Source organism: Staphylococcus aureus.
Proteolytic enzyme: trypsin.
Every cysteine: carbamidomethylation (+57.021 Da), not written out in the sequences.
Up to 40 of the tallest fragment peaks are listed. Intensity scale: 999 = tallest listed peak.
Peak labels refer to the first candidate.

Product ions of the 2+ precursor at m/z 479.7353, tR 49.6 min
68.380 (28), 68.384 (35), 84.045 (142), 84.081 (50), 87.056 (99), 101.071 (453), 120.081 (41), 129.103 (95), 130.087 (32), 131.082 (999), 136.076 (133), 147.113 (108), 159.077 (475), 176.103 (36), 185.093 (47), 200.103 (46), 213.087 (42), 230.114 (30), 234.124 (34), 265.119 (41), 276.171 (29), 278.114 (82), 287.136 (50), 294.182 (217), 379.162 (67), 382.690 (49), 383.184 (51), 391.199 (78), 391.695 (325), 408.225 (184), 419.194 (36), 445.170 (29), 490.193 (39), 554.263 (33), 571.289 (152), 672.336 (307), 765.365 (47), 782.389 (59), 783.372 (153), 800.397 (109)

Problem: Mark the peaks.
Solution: {"147.113": "y1 +K", "294.182": "y2 +F", "408.225": "y3 +N", "571.289": "y4 +Y", "672.336": "y5 +T", "800.397": "y6 +Q", "159.077": "b2 +SA", "287.136": "b3 +Q", "129.103": "y1-H2O", "130.087": "y1-NH3", "276.171": "y2-H2O", "391.199": "y3-NH3", "554.263": "y4-NH3", "782.389": "y6-H2O", "783.372": "y6-NH3", "391.695": "y6-H2O 2+", "131.082": "a2", "200.103": "int(AQ)", "230.114": "int(QT)", "265.119": "int(TY)", "278.114": "int(YN)", "379.162": "int(TYN)", "84.045": "imm(Q-NH3)", "84.081": "imm(K-NH3)", "87.056": "imm(N)", "101.071": "imm(Q)", "120.081": "imm(F)", "136.076": "imm(Y)"}

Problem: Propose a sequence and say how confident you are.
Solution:
1. SAQTYNFK: confident